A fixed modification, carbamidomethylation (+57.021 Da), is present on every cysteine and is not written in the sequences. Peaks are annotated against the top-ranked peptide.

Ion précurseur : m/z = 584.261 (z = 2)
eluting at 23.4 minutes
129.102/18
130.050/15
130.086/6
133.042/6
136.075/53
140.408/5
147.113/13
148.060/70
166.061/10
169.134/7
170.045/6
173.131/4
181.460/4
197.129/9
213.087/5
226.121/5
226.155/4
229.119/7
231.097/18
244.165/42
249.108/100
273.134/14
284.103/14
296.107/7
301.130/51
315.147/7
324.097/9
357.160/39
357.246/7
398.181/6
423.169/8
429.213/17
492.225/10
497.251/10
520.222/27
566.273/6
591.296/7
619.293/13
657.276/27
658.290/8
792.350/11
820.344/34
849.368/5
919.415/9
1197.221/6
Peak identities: 249.11 (y2), 148.06 (y1), 136.08 (imm Y), 301.13 (b2), 357.16 (int. PVC), 820.34 (b6), 657.28 (b5), 520.22 (int. PVCY), 231.10 (y2-H2O), 130.05 (y1-H2O), 273.13 (a2), 619.29 (int. PVCYV), 792.35 (a6), 497.25 (b4), 919.42 (b7), 197.13 (int. PV), 423.17 (int. VCY), 169.13 (int. PV-CO), 133.04 (imm C(cam)), 398.18 (b3)
Sequence: YHPVCYVTE
Estimated probability: 0.99
Also possible: nothing close
Modifications: only the fixed ones
Elemental formula: C53H74N12O16S
Theoretical neutral mass: 1166.5066 Da
Bond coverage: 7 of 8
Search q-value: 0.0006
Precursor neutral mass: 1166.507 Da

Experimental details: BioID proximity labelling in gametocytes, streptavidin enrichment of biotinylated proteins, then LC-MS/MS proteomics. Recorded for this sample: organism: Plasmodium falciparum. Digestion was done with trypsin. MS/MS fragmentation: HCD.